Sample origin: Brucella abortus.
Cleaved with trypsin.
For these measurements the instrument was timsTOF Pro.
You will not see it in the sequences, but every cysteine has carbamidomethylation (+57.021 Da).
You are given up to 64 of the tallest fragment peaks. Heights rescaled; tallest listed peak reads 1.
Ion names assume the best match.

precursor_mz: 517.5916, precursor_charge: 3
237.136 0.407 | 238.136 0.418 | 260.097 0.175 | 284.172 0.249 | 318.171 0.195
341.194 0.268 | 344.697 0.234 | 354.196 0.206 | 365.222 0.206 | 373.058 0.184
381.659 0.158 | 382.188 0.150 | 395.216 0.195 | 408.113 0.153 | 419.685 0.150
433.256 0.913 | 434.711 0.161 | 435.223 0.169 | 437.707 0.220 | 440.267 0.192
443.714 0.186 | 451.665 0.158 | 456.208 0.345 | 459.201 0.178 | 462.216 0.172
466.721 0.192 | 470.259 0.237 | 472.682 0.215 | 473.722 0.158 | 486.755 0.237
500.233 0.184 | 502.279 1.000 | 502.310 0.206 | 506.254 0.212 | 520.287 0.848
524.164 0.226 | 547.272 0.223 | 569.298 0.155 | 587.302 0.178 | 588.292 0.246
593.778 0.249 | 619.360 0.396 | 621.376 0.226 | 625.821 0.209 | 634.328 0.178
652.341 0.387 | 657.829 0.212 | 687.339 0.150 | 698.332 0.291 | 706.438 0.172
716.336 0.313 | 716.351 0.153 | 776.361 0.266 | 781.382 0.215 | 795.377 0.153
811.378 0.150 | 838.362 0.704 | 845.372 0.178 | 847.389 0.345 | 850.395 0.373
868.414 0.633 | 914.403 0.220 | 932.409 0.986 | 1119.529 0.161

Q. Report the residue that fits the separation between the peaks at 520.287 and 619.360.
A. The observed gap, 99.073, agrees with the residue mass of valine (V), 99.068.

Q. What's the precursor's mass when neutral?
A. Applying (m/z − 1.00728) × 3 yields 1549.753 Da.

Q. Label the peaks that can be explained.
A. {"b2": 237.136, "y2": 284.172, "y3": 341.194, "b7-18^2": 344.697, "b4": 433.256, "y4": 440.267, "int. PVSVS": 470.259, "b5-18": 502.279, "b5": 520.287, "y5": 587.302, "b6": 619.360, "y12-64^2": 625.821, "y6-64": 652.341, "y12^2": 657.829, "y6-18": 698.332, "y6": 716.336, "y7-64": 781.382, "y7": 845.372, "y8-64": 868.414, "y8-18": 914.403, "y8": 932.409}

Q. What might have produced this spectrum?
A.
1) HVPVSVSEEM[+15.9949]VGHK, almost certain, 99%